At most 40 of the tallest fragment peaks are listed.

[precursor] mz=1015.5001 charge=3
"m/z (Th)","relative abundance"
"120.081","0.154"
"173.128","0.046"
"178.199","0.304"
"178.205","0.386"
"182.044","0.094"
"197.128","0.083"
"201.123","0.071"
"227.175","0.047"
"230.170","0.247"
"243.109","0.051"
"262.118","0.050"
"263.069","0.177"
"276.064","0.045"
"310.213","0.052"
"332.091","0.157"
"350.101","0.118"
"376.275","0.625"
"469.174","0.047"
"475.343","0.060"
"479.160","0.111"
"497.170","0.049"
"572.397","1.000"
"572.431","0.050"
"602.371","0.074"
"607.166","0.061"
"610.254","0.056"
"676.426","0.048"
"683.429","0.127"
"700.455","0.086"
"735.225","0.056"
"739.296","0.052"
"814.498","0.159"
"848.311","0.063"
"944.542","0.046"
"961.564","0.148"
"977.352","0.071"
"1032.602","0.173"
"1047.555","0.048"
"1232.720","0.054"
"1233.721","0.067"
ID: DM[Oxidation]SFLESDC[Carbamidomethyl]DEQLLITVAFNQPVK[TMT6plex] 99%
Formula: C130[13C]4H211N30[15N]O45S2
Calculated monoisotopic mass: 3043.4721 Da
Share of listed intensity explained: 76%
From protein: Thioredoxin-like protein 1 (Txnl1, Q8CDN6)
Position in protein: 153-176
Protein's organism: Mus musculus
Neutral mass: 3043.478 Da
Residues the ladder does not order: D1-M2, S7-I15, T16-V17
Assigned peaks: 376.275 -> y(1), 475.343 -> y(2), 572.397 -> y(3), 700.455 -> y(4), 814.498 -> y(5), 961.564 -> y(6), 1032.602 -> y(7), 1232.720 -> y(9), 263.069 -> b(2), 350.101 -> b(3), 497.170 -> b(4), 610.254 -> b(5), 739.296 -> b(6), 683.429 -> y(4)-NH3, 944.542 -> y(6)-NH3, 332.091 -> b(3)-H2O, 479.160 -> b(4)-H2O, 469.174 -> a(4), 173.128 -> internal-TV-CO, 197.128 -> internal-PV, 201.123 -> internal-TV, 227.175 -> internal-LL, 243.109 -> internal-NQ, 262.118 -> internal-FN, 276.064 -> internal-DC[Carbamidomethyl], 120.081 -> F immonium, 230.170 -> whole tag, 1233.721 -> y(9) M+1

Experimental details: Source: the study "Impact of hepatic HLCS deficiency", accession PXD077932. The sample originates from Mus musculus. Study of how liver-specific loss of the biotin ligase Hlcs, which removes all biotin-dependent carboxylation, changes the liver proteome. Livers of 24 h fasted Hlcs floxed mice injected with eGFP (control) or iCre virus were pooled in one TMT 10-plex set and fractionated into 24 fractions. Experimental condition: run type: fraction series; material: liver; genotype: Hlcs floxed; time: 24 h fasted; tmt mix: eGFP-injected control and iCre-injected Hlcs liver knockout; fraction: 14. enzyme=trypsin. Fragment spectra were generated by HCD and measured on Orbitrap Fusion Lumos.